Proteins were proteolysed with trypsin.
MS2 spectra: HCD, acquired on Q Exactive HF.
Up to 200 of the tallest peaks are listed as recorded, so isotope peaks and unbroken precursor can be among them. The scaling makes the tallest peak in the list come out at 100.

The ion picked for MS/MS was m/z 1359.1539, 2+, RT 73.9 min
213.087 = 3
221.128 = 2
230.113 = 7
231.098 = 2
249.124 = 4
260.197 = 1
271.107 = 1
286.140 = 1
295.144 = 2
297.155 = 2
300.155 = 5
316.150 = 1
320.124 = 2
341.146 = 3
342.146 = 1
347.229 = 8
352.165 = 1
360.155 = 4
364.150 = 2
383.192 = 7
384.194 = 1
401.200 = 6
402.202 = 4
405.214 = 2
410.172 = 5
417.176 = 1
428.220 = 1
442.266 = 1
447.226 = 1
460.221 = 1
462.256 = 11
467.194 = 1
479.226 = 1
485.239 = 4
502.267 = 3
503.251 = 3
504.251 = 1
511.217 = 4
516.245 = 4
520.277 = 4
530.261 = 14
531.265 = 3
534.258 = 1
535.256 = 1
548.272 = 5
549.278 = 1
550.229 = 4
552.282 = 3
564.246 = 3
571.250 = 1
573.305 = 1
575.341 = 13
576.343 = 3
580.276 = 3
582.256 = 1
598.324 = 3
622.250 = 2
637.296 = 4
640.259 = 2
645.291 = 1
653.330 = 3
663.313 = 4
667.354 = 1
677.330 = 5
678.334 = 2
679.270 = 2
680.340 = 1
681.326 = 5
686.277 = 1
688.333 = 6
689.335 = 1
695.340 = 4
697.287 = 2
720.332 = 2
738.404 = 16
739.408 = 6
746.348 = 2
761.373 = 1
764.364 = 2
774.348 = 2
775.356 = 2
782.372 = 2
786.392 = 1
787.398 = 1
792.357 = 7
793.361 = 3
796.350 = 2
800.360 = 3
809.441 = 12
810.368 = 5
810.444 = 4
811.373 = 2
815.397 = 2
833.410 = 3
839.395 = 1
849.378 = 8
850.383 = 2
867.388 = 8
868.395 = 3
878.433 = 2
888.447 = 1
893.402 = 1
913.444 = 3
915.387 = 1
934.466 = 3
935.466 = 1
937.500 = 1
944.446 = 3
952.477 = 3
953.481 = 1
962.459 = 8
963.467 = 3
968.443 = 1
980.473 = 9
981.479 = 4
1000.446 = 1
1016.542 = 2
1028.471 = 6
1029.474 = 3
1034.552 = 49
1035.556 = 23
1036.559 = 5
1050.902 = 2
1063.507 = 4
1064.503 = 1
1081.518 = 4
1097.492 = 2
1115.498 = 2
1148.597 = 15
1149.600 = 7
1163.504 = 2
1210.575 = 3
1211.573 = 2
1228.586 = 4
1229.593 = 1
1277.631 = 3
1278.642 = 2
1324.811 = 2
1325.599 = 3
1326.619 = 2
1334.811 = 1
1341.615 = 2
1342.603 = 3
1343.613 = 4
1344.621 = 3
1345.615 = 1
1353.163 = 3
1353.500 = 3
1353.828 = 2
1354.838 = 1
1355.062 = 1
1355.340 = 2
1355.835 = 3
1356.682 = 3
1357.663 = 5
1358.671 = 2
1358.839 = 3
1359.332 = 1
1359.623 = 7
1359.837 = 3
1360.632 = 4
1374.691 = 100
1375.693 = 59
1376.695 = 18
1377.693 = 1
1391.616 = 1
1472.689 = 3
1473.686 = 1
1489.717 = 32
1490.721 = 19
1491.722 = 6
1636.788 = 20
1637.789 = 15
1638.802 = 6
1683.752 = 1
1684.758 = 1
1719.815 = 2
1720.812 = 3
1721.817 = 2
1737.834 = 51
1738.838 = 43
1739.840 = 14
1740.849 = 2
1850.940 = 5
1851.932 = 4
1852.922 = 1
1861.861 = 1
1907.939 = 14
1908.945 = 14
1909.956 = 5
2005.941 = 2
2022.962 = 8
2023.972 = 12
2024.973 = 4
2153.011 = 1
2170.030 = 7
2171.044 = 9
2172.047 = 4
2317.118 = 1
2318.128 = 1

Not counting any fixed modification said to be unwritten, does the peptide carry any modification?
No.

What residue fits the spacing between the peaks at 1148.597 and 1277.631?
Here the gap is 129.034, a match for glutamate (E) with its residue mass of 129.043.

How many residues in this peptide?
It has 24 residues.

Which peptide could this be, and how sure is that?
  GIETFFDGITFDPENPQAYLDSLK (high)

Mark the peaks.
213.087 = internal DP | 221.128 = internal TF-CO | 231.098 = internal ET | 249.124 = internal TF | 260.197 = y(2)+ | 286.140 = internal DGI | 295.144 = internal FF | 297.155 = internal PQA | 300.155 = b(3)+ | 316.150 = internal LDS | 320.124 = internal FDG | 341.146 = internal PEN | 347.229 = y(3)+ | 360.155 = internal FDP | 364.150 = internal TFD | 383.192 = b(4)-H2O+ | 384.194 = b(4)-H2O+ M+1 | 401.200 = b(4)+ | 410.172 = internal FFD | 460.221 = internal PQAY | 462.256 = y(4)+ | 467.194 = internal FFDG | 511.217 = internal TFFD | 520.277 = a(5)+ | 530.261 = b(5)-H2O+ | 531.265 = b(5)-H2O+ M+1 | 548.272 = b(5)+ | 549.278 = b(5)+ M+1 | 573.305 = internal PQAYL | 575.341 = y(5)+ | 576.343 = y(5)+ M+1 | 637.296 = internal PENPQA | 677.330 = b(6)-H2O+ | 678.334 = b(6)-H2O+ M+1 | 688.333 = internal PQAYLD | 689.335 = internal PQAYLD M+1 | 695.340 = b(6)+ | 738.404 = y(6)+ | 739.408 = y(6)+ M+1 | 782.372 = a(7)+ | 792.357 = b(7)-H2O+ | 793.361 = b(7)-H2O+ M+1 | 809.441 = y(7)+ | 810.368 = b(7)+ | 810.444 = y(7)+ M+1 | 811.373 = b(7)+ M+1 | 839.395 = a(8)+ | 849.378 = b(8)-H2O+ | 850.383 = b(8)-H2O+ M+1 | 867.388 = b(8)+ | 868.395 = b(8)+ M+1 | 937.500 = y(8)+ | 952.477 = a(9)+ | 953.481 = a(9)+ M+1 | 962.459 = b(9)-H2O+ | 963.467 = b(9)-H2O+ M+1 | 980.473 = b(9)+ | 981.479 = b(9)+ M+1 | 1016.542 = y(9)-H2O+ | 1034.552 = y(9)+ | 1035.556 = y(9)+ M+1 | 1036.559 = y(9)+ M+2 | 1063.507 = b(10)-H2O+ | 1064.503 = b(10)-H2O+ M+1 | 1081.518 = b(10)+ | 1148.597 = y(10)+ | 1149.600 = y(10)+ M+1 | 1210.575 = b(11)-H2O+ | 1211.573 = b(11)-H2O+ M+1 | 1228.586 = b(11)+ | 1229.593 = b(11)+ M+1 | 1277.631 = y(11)+ | 1278.642 = y(11)+ M+1 | 1325.599 = b(12)-H2O+ | 1343.613 = b(12)+ | 1344.621 = b(12)+ M+1 | 1345.615 = b(12)+ M+2 | 1356.682 = y(12)-H2O+ | 1374.691 = y(12)+ | 1375.693 = y(12)+ M+1 | 1376.695 = y(12)+ M+2 | 1377.693 = y(12)+ M+3 | 1472.689 = y(13)-NH3+ | 1473.686 = y(13)-NH3+ M+1 | 1489.717 = y(13)+ | 1490.721 = y(13)+ M+1 | 1491.722 = y(13)+ M+2 | 1636.788 = y(14)+ | 1637.789 = y(14)+ M+1 | 1638.802 = y(14)+ M+2 | 1683.752 = b(15)+ | 1684.758 = b(15)+ M+1 | 1719.815 = y(15)-H2O+ | 1720.812 = y(15)-NH3+ | 1721.817 = y(15)-NH3+ M+1 | 1737.834 = y(15)+ | 1738.838 = y(15)+ M+1 | 1739.840 = y(15)+ M+2 | 1740.849 = y(15)+ M+3 | 1907.939 = y(17)+ | 1908.945 = y(17)+ M+1 | 1909.956 = y(17)+ M+2 | 2005.941 = y(18)-NH3+ | 2022.962 = y(18)+ | 2023.972 = y(18)+ M+1 | 2024.973 = y(18)+ M+2 | 2153.011 = y(19)-NH3+ | 2170.030 = y(19)+ | 2171.044 = y(19)+ M+1 | 2172.047 = y(19)+ M+2 | 2317.118 = y(20)+ | 2318.128 = y(20)+ M+1

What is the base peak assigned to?
Peak at m/z 1374.691, assigned y(12)+: the last 12 residues (PENPQAYLDSLK), charge 1+.

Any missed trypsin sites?
There are none.

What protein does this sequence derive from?
Nitrate/nitrite binding protein NrtA (nrtA, P73452), residues 417 to 440.